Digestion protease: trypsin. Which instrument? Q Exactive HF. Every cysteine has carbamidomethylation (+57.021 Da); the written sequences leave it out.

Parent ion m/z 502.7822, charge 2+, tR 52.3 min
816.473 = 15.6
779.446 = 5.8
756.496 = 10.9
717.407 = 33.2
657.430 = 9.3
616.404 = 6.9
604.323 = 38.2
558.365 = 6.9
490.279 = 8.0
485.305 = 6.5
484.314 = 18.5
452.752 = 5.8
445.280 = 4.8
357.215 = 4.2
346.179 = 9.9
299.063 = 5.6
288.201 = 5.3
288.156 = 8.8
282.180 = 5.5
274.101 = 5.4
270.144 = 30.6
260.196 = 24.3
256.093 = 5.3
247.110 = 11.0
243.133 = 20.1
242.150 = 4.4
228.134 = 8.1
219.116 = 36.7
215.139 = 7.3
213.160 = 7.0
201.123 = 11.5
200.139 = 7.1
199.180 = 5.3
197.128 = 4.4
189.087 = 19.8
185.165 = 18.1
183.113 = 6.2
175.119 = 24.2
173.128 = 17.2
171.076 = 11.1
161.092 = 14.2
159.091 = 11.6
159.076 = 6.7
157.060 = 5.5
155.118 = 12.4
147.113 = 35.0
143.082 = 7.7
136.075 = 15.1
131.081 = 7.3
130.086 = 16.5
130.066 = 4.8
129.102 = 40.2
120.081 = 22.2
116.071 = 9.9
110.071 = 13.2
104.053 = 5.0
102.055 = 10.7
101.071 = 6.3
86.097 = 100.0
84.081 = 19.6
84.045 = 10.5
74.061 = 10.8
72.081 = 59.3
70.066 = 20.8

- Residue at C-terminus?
  R = arginine.

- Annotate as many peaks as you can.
  72.081 V immonium, 74.061 T immonium, 86.097 L/I immonium, 104.053 M immonium, 161.092 a2, 171.076 b2-H2O, 175.119 y1, 189.087 b2, 270.144 b3-H2O, 288.156 b3, 288.201 y2, 490.279 y4, 604.323 y5, 717.407 y6, 816.473 y7

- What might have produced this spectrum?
  STVINAMLR
P(correct): 99%

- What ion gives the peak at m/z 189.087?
  The ion at m/z 189.087 is b2, corresponding to the first 2 residues (ST), charge 1+.